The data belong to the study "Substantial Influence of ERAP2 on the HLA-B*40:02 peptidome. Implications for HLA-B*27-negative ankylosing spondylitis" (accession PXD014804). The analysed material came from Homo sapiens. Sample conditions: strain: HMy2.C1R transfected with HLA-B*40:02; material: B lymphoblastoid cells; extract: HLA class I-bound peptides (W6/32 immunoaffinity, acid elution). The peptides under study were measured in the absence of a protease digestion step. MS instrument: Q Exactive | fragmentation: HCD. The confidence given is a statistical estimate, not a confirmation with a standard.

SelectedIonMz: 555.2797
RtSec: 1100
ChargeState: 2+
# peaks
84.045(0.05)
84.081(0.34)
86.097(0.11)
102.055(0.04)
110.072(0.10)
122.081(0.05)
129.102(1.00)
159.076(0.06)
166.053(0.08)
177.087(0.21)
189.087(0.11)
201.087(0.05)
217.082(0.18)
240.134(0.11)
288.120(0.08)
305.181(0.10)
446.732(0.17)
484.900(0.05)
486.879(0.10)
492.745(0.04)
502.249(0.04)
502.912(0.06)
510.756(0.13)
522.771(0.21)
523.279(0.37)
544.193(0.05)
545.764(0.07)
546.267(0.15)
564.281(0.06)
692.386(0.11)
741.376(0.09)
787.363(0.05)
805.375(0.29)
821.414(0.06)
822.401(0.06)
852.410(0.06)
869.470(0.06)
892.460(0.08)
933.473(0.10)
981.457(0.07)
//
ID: KEGEM[+15.9949]TLKSA
Confidence: 99%
Theoretical neutral mass: 1108.5434 Da; Error: +1.3 ppm; From protein: Proteasome subunit alpha type-4 (PSMA4, P25789); Position in protein: 180-189; Organism: Homo sapiens; Neutral mass: 1108.545 Da
Explained peaks: 84.05 [immonium E-18]; 84.08 [immonium K-17]; 86.10 [immonium L/I]; 102.06 [immonium E]; 159.08 [y2-18]; 177.09 [y2]; 240.13 [b2-18]; 305.18 [y3]; 510.76 [b9^2+]; 523.28 [parent-64^2+]; 741.38 [b7-64]; 787.36 [b7-18]; 805.38 [b7]; 852.41 [y8]; 869.47 [b8-64]; 933.47 [b8]; 981.46 [y9]